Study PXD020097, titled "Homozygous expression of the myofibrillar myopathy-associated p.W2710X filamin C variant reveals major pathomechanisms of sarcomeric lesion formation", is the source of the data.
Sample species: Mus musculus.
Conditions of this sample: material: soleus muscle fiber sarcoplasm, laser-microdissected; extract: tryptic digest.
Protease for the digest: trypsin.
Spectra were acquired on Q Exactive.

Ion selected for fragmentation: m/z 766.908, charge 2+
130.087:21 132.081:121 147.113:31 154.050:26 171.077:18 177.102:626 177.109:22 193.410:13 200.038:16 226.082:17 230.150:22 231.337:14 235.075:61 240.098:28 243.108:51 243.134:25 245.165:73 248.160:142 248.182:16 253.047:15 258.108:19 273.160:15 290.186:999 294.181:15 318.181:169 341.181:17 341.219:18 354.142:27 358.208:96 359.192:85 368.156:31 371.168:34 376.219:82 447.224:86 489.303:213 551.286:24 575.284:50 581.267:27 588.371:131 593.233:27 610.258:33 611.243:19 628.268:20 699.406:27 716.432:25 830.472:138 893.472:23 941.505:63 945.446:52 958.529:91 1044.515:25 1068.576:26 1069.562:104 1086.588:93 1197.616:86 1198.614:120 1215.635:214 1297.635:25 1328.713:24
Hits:
1. [Carbamidomethyl]-FLEQQNQVLQTK, probability 85%
Calculated mass: 1531.7995 Da
Matched intensity: 85%
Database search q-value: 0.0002
Neutral mass: 1531.801 Da
Residues the ladder does not order: none
Peak identities:
mz,ion
290.186,a2
177.102,a1
1215.635,y10
489.303,y4
318.181,b2
248.160,y2
830.472,y7
588.371,y5
1198.614,y10-NH3
1069.562,y9-NH3
358.208,y3-H2O
1086.588,y9
958.529,y8
447.224,b3
1197.616,y10-H2O
359.192,y3-NH3
376.219,y3
941.505,y8-NH3
945.446,b7
243.108,int QN
575.284,b4
371.168,int QQN
147.113,y1
240.098,int EQ-H2O
699.406,y6-NH3
1068.576,y9-H2O
1044.515,b8
243.134,int LE
716.432,y6
1328.713,y11
230.150,y2-H2O
130.087,y1-NH3
258.108,int EQ
341.219,int QVL